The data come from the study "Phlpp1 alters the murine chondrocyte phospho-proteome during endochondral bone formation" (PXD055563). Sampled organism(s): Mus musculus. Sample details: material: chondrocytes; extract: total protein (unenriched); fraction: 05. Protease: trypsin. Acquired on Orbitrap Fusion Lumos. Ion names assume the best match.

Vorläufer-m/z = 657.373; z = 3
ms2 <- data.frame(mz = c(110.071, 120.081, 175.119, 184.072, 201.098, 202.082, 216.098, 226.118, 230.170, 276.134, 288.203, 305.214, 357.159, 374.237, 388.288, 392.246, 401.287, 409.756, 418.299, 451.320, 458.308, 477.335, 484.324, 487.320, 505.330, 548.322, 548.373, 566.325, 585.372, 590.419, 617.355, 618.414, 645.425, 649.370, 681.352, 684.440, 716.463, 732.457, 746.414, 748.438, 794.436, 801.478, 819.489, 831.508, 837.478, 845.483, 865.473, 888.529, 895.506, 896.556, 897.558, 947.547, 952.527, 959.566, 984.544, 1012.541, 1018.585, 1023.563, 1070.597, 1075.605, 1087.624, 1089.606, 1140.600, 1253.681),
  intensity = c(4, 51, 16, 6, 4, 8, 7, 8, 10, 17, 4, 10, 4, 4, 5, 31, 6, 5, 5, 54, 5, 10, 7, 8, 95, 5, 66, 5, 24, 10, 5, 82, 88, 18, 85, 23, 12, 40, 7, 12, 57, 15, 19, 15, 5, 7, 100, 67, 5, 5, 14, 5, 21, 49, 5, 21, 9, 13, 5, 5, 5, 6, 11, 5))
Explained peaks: {"175.119": "y1", "288.203": "y2", "401.287": "y3", "548.322": "y4", "649.370": "y5", "748.438": "y6", "895.506": "y7", "952.527": "y8", "1023.563": "y9", "392.246": "b1", "505.330": "b2", "618.414": "b3", "732.457": "b4", "819.489": "b5", "947.547": "b6", "1018.585": "b7", "1075.605": "b8", "484.324": "y4-CH4SO", "585.372": "y5-CH4SO", "684.440": "y6-CH4SO", "831.508": "y7-CH4SO", "888.529": "y8-CH4SO", "959.566": "y9-CH4SO", "1087.624": "y10-CH4SO", "487.320": "b2-H2O", "801.478": "b5-H2O", "477.335": "a2", "590.419": "a3", "276.134": "int. AGF", "120.081": "immonium F", "305.214": "cleaved tag"}
Likeliest peptide: (tmtpro)-SLINSQAGFVTM(ox)ILR [near certain, 99%]
Mods: a TMTpro tag on the N-terminus and oxidation on M12 | Monoisotopic mass: 1969.0991 Da | Backbone bonds with an ion: 14 of 14 | From protein: Nucleolar RNA helicase 2 (Ddx21, Q9JIK5) | Protein positions: 700-714
Likely interfering peptide: (tmtpro)-GGFDLAFQLAPPK(tmtpro)/3 at m/z 657.05, with y1 451.320, y2 548.373, b3 566.325, y3 645.425, b4 681.352, y4 716.463, b5 794.436, b6 865.473, b7 1012.541, b8 1140.600, b9 1253.681